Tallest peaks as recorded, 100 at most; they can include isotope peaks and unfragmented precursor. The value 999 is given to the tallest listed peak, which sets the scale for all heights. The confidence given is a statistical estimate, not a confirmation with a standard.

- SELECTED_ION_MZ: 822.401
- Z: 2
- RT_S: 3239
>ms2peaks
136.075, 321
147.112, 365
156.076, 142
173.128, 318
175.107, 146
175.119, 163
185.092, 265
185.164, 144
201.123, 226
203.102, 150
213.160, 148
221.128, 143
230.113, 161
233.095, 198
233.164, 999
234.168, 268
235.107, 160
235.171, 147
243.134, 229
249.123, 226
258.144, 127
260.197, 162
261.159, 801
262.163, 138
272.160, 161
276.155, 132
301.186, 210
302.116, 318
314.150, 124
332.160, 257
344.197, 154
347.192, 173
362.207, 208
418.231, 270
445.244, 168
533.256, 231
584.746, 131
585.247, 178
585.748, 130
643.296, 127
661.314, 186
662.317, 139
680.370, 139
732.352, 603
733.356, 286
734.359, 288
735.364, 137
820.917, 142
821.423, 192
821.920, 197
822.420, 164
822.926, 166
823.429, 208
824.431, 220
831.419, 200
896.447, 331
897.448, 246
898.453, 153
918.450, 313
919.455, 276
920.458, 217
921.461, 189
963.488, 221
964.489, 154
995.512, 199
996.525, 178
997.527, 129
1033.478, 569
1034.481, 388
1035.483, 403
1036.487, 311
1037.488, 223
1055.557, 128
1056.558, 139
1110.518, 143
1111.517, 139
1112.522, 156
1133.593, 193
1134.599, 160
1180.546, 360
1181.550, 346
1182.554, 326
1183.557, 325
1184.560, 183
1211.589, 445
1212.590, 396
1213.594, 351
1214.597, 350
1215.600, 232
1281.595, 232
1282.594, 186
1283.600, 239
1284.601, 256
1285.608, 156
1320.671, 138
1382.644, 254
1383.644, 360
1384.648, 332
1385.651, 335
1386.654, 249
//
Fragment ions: 136.075 = immonium Y, 175.119 = y1, 233.095 = b2, 302.116 = b3-H2O, 680.370 = y6, 896.447 = y8, 897.448 = y8 iso1, 898.453 = y8 iso2, 995.512 = y9, 1211.589 = y11, 1212.590 = y11 iso1, 1213.594 = y11 iso2, 1214.597 = y11 iso3, 1382.644 = b13, 1383.644 = b13 iso1, 1384.648 = b13 iso2, 1385.651 = b13 iso3
Match: MTSISEVTDVYGVSR, probability 0.99
Chemical formula: C69H114N18O26S
Theoretical neutral mass: 1642.7872 Da
Bond coverage: 7 of 14
Protein match: HTH-type transcriptional repressor NsrR (nsrR, P0AF65)
Location: 25-39
Observed mass: 1642.787 Da
Order not fixed by the main ion series: M1-T2, S3-I4, S5-E6, T8-D9, V10-V13
Another precursor seems to contribute: IFTTFDSVAQDAAEK/2 at m/z 821.90, with 147.112 = y1, 261.159 = b2, 276.155 = y2, 347.192 = y3, 362.207 = b3, 418.231 = y4, 533.256 = y5, 661.314 = y6, 732.352 = y7, 831.419 = y8, 918.450 = y9, 1033.478 = y10, 1180.546 = y11, 1281.595 = y12

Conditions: The sample was taken from Escherichia coli. The sample: material: cells; medium: M9 minimal medium with glucose; extract: TCA-acetone protein extract, FASP tryptic digest; treatment: 13C-glucose labelling; dose: 5% 13C atom abundance. Protein digestion was performed with trypsin. The measurements used Orbitrap Fusion as the mass spectrometer and HCD for fragmentation.